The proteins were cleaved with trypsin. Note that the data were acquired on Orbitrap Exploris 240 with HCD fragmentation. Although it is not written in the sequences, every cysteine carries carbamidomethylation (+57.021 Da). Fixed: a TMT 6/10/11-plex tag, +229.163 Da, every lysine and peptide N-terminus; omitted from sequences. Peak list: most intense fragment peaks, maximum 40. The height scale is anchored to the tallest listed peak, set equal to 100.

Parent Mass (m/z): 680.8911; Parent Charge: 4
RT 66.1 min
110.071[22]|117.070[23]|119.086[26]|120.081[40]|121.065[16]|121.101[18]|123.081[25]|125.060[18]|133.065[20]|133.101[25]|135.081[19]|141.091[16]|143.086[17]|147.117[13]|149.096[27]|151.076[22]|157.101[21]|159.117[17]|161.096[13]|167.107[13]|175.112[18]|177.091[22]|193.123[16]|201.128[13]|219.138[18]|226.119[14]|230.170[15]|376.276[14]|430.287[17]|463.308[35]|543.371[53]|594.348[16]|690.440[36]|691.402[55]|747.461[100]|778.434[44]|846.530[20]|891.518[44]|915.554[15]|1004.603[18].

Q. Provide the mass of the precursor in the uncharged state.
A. It is 2719.535 Da, since (m/z − 1.00728) × 4 gives that value.

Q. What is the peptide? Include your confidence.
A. VTIFGVSAGGTSVSSHILSPMSK (firm, 99%)

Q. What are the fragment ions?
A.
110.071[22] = immonium H|117.070[23] = n/a|119.086[26] = n/a|120.081[40] = immonium F|121.065[16] = n/a|121.101[18] = n/a|123.081[25] = n/a|125.060[18] = n/a|133.065[20] = n/a|133.101[25] = n/a|135.081[19] = n/a|141.091[16] = n/a|143.086[17] = n/a|147.117[13] = n/a|149.096[27] = n/a|151.076[22] = n/a|157.101[21] = n/a|159.117[17] = n/a|161.096[13] = n/a|167.107[13] = n/a|175.112[18] = n/a|177.091[22] = n/a|193.123[16] = n/a|201.128[13] = n/a|219.138[18] = n/a|226.119[14] = n/a|230.170[15] = intact tag|376.276[14] = y1|430.287[17] = b2|463.308[35] = y2|543.371[53] = b3|594.348[16] = y3|690.440[36] = b4|691.402[55] = y4|747.461[100] = b5|778.434[44] = y5|846.530[20] = b6|891.518[44] = y6|915.554[15] = b7-H2O|1004.603[18] = b8.